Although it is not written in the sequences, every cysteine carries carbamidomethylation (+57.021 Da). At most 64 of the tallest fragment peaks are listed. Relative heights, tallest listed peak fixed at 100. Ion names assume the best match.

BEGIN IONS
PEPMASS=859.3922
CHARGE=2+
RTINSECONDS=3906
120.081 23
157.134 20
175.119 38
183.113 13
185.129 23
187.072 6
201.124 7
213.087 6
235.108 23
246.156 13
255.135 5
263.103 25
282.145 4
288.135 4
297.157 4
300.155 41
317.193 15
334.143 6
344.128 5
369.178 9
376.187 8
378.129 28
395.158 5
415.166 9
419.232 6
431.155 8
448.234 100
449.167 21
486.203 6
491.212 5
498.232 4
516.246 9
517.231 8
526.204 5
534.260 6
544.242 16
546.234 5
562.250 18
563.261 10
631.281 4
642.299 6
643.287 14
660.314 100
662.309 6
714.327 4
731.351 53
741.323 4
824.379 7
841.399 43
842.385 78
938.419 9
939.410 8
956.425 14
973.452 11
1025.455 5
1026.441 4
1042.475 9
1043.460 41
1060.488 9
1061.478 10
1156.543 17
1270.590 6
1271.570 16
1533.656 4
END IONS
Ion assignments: none made
Rank 1: no reliable match
Neutral mass: 1716.770 Da

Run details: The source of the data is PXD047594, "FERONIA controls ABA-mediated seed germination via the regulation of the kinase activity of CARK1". Sampled organism(s): Arabidopsis thaliana. Recorded for this sample: material: immunoprecipitated protein; extract: immunoprecipitation, tryptic digest. Proteins were cut into peptides with trypsin. The peptide ions were fragmented by HCD; the mass spectrometer was Q Exactive HF.